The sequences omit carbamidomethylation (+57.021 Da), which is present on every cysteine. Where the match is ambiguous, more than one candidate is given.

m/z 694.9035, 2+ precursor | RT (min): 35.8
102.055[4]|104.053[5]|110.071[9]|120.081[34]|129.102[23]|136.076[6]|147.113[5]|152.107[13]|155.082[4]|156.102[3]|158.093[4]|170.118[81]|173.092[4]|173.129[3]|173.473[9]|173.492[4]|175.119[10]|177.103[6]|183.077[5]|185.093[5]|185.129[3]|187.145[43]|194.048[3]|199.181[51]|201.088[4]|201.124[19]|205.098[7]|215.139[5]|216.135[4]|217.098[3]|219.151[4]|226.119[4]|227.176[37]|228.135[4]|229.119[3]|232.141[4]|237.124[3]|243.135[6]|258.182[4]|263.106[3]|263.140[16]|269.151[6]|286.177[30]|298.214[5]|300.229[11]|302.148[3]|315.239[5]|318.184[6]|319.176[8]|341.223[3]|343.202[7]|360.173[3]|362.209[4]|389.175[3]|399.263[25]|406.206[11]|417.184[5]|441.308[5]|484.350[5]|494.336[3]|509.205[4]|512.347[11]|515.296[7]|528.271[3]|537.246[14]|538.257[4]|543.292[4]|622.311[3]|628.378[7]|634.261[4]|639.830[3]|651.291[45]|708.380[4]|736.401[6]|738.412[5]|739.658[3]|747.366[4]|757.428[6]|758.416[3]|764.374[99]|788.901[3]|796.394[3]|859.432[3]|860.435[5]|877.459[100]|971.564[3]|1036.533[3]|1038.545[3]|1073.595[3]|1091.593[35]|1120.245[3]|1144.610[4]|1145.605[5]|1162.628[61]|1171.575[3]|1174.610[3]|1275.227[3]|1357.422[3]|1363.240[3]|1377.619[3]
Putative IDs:
1) LLAK(+86.04)ILNMSSGR, 90%
Precursor error: +4.8 ppm; Matched intensity: 54%; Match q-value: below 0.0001; Source protein: 3-hydroxyisobutyrate dehydrogenase, mitochondrial (Hibadh, Q99L13); Protein positions: 238-249; Organism: Mus musculus; Observed mass: 1387.792 Da; Order not fixed by the main ion series: none
Labelled peaks: immonium M = 104.053; y1-NH3 = 158.093; y1 = 175.119; int(LA) = 185.129; a2 = 199.181; b2 = 227.176; int(LN) = 228.135; y2 = 232.141; int(AK(+86.04)-CO) = 258.182; int(AK(+86.04)) = 286.177; b3 = 298.214; y3-NH3 = 302.148; y3 = 319.176; y4-NH3 = 389.175; int(LAK(+86.04)) = 399.263; y4 = 406.206; int(K(+86.04)IL) = 441.308; a4 = 484.350; b4-H2O = 494.336; b4 = 512.347; y5 = 537.246; y6-NH3 = 634.261; y6 = 651.291; y7 = 764.374; y8-NH3 = 860.435; y8 = 877.459; y9 = 1091.593; y10-H2O = 1144.610; y10-NH3 = 1145.605; y10 = 1162.628

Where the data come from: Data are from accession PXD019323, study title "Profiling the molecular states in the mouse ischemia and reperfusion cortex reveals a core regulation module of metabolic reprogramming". The sample comes from Mus musculus. The digestion used trypsin. Spectra were recorded on Q Exactive Plus using HCD fragmentation.